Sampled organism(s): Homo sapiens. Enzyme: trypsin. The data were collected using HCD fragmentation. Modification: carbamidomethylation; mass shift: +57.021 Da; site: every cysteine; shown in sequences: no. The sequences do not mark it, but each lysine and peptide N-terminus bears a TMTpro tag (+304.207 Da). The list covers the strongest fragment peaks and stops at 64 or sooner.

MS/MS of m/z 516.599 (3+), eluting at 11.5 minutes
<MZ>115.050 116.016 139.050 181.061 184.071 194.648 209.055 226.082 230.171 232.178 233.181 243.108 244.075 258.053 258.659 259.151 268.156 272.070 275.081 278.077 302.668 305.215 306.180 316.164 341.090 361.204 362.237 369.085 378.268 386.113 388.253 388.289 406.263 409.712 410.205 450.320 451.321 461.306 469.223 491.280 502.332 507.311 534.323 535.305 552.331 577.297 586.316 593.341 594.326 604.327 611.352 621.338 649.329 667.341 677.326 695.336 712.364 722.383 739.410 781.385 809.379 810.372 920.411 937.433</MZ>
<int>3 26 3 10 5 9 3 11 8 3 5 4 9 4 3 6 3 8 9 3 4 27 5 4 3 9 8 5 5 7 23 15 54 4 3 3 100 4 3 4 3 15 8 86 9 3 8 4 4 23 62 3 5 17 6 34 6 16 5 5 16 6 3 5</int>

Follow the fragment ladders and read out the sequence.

The precursor appears at m/z 516.599 with charge 3+; its neutral mass is 1546.775 Da.

Reading from the C-terminal end, the y series starts at water plus a proton (19.018):
y1 451.321: +432.303 = K(+304.21)
y2 611.352: +160.031 = C(+57.02)
y3 739.410: +128.058 = Q
MH+ exceeds the last y ion by 808.37, corresponding to residues not identified by this step

b ladder from the N-terminus, baseline proton = 1.007:
b1 406.263: +405.256 = T with the terminal +304.21
b2 535.305: +129.042 = E
b3 695.336: +160.031 = C(+57.02)
b4 809.379: +114.043 = N
b5 937.433: +128.054 = Q
Whole peptide (MH+, less water) minus the last b ion: 592.34 = possibly C(+57.02) + K(+304.21)

The peptide that matches is TECNQCK, with a calculated mass of 1546.773 Da.

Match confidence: 99%
Fragment matches: 451.321 [y(1)], 611.352 [y(2)], 306.180 [y(2) 2+], 739.410 [y(3)], 406.263 [b(1)], 535.305 [b(2)], 695.336 [b(3)], 809.379 [b(4)], 937.433 [b(5)], 593.341 [y(2)-H2O], 594.326 [y(2)-NH3], 722.383 [y(3)-NH3], 677.326 [b(3)-H2O], 920.411 [b(5)-NH3], 378.268 [a(1)], 507.311 [a(2)], 667.341 [a(3)], 781.385 [a(4)], 243.108 [int(NQ)], 275.081 [int(CN)], 305.215 [intact tag]